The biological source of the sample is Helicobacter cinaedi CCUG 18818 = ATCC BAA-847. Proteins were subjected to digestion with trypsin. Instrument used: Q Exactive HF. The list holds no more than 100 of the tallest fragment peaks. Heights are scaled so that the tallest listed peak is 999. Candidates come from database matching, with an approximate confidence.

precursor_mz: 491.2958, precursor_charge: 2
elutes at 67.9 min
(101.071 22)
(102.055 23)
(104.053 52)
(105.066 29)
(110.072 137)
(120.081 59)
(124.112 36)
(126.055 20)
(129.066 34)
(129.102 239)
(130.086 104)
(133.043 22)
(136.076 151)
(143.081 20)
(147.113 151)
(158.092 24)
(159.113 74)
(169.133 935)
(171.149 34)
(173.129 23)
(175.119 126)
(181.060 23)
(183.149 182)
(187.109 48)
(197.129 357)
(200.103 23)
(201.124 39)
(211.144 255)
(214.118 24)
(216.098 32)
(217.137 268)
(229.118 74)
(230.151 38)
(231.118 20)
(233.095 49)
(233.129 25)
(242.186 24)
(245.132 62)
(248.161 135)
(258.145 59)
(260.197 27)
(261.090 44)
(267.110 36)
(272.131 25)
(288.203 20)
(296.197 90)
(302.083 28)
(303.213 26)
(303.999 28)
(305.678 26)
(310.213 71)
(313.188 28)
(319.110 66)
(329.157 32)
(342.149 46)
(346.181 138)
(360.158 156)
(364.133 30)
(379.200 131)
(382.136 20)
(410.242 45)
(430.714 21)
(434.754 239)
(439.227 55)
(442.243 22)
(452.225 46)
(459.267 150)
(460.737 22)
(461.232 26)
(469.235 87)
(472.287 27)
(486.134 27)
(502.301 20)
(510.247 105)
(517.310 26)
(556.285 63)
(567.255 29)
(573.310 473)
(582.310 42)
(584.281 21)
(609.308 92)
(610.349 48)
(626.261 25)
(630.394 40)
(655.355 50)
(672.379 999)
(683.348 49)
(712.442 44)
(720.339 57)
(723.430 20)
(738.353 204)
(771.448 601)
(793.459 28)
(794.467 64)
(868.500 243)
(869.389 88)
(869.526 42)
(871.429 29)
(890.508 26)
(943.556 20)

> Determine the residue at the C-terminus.
R, arginine.

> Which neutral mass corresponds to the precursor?
In daltons, 980.577, from (m/z − 1.00728) × 2.

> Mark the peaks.
672.379 = y6+; 771.448 = y7+; 573.310 = y5+; 211.144 = b2+; 868.500 = y8+; 434.754 = y8++; 183.149 = a2+; 459.267 = y4+; 346.181 = y3+; 175.119 = y1+; 296.197 = int(PVV); 310.213 = b3+; 556.285 = y5-NH3+; 655.355 = y6-NH3+; 410.242 = int(PVVN); 329.157 = y3-NH3+; 313.188 = int(VVN); 158.092 = y1-NH3+; 442.243 = y4-NH3+

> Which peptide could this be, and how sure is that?
LPVVNIGNR
Assignment confidence: confident, 99%
Alternatives: nothing close
Further peaks fit a co-eluting peptide: LMEVMMTK, 2+, precursor 491.74. Ions: 147.113 = y1+; 245.132 = b2+; 248.161 = y2+; 379.200 = y3+; 609.308 = y5+; 738.353 = y6+; 869.389 = y7+